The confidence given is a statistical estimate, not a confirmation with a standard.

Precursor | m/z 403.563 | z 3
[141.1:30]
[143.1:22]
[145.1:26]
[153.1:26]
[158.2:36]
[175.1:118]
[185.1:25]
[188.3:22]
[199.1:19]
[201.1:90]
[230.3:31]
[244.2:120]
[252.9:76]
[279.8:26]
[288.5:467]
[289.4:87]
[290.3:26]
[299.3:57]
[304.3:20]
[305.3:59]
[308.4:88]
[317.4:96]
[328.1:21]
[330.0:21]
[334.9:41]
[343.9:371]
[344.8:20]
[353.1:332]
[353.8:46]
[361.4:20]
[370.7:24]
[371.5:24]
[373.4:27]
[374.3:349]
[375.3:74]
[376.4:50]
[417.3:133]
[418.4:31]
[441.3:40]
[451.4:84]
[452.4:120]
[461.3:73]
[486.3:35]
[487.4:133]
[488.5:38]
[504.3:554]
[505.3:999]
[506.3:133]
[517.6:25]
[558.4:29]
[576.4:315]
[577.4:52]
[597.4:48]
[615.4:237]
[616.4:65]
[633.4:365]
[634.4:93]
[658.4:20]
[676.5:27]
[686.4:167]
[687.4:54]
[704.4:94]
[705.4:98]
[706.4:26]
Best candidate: [+304.2054]-SLAESELR (high)
PTMs: an iTRAQ 8-plex tag on the N-terminus; Explained intensity: 63%; Backbone bonds with an ion: 6 of 7; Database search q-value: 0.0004; Stretches of unproven order: S1-L2
Annotated peaks: 175.1 is y1; 417.3 is y3; 504.3 is y4; 252.9 is y4++; 633.4 is y5; 317.4 is y5++; 704.4 is y6; 505.3 is b2; 576.4 is b3; 705.4 is b4; 461.3 is b6++; 158.2 is y1-NH3; 615.4 is y5-H2O; 308.4 is y5-H2O++; 686.4 is y6-H2O; 487.4 is b2-H2O; 558.4 is b3-H2O; 452.4 is b6-H2O++; 353.1 is y6++ or b4++; 418.4 is y3 13C; 488.5 is b2-H2O 13C; 506.3 is b2 13C; 577.4 is b3 13C; 634.4 is y5 13C; 706.4 is b4 13C

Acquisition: Taxon: Rattus rattus. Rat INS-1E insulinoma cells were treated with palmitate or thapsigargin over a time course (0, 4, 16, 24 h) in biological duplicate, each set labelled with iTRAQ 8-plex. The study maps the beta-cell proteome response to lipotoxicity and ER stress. Sample details: material: INS-1E insulinoma cells; strain: INS-1E. Peptides were produced with trypsin as the protease. Setup: LTQ Orbitrap Velos, CID. Fragment tolerance: 0.5 m/z.